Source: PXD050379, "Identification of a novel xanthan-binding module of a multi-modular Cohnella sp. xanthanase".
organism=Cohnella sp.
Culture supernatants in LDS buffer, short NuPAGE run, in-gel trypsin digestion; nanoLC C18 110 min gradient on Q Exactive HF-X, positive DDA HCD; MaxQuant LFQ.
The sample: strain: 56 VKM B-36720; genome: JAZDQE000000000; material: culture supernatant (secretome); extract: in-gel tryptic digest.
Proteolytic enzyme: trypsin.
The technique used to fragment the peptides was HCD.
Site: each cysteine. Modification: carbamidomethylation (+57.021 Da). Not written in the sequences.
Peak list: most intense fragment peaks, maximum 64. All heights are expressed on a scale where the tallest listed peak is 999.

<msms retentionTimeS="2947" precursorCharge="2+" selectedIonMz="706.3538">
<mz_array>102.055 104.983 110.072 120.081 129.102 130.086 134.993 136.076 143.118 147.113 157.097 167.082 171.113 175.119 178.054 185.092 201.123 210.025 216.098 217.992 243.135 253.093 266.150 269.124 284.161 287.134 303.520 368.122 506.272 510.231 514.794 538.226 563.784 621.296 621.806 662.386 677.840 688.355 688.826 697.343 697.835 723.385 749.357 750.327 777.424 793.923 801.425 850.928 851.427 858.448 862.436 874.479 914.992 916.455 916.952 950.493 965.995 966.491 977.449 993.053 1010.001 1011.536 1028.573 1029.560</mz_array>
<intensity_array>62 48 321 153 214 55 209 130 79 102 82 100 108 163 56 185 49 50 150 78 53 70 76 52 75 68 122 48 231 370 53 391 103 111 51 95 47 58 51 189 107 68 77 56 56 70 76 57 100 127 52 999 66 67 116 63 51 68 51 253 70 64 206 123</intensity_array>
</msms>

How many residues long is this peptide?
Its length is 12 residues.

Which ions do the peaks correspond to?
175.119 (y1 +R), 777.424 (y6), 874.479 (y7 +P), 1011.536 (y8 +H), 506.272 (y8²⁺), 563.784 (y9²⁺ +D), 621.296 (y10²⁺ +D), 677.840 (y11²⁺ +L), 171.113 (b2 +GL), 538.226 (b5 +DDH), 143.118 (a2), 510.231 (a5), 697.343 (precursor-H2O²⁺), 697.835 (precursor-NH3²⁺), 253.093 (internal DH), 368.122 (internal DDH), 110.072 (imm H), 120.081 (imm F)

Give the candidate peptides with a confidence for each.
GLDDHPDNLLFR
Chance of being right: 0.99
Also possible: none close